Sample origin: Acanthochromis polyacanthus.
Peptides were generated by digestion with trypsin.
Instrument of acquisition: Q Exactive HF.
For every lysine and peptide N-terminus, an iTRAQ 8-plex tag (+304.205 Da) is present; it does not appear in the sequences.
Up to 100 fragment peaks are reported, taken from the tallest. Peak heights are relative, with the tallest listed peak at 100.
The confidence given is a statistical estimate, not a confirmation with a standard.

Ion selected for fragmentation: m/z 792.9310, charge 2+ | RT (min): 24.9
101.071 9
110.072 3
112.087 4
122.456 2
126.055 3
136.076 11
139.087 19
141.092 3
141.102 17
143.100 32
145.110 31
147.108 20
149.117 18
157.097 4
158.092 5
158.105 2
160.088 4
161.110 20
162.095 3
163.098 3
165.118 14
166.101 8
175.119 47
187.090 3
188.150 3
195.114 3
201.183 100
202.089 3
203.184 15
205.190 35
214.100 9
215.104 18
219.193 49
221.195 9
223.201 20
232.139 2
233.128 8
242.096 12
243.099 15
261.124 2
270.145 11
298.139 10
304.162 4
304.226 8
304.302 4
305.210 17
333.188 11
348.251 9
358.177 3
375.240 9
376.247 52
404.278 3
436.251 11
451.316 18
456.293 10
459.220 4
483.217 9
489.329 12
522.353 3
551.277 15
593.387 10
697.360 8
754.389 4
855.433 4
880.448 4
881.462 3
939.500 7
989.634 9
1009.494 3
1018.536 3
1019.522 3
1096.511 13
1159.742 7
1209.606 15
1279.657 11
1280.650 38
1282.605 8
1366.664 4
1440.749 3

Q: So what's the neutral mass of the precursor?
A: The expression (m/z − 1.00728) × 2 evaluates to 1583.847 Da.

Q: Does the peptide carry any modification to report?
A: Negative.

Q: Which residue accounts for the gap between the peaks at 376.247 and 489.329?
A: That is a gap of 113.082, so it matches leucine or isoleucine (L/I) (residue mass 113.084).

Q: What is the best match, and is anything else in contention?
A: ALSEAYLAETGR
How sure: near certain, 99%

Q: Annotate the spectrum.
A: 175.119 = y1, 232.139 = y2, 333.188 = y3, 880.448 = y8, 1009.494 = y9, 1096.511 = y10, 1209.606 = y11, 376.247 = b1, 489.329 = b2, 939.500 = b6, 158.092 = y1-17, 348.251 = a1, 112.087 = imm(R-17), 136.076 = imm(Y), 305.210 = whole tag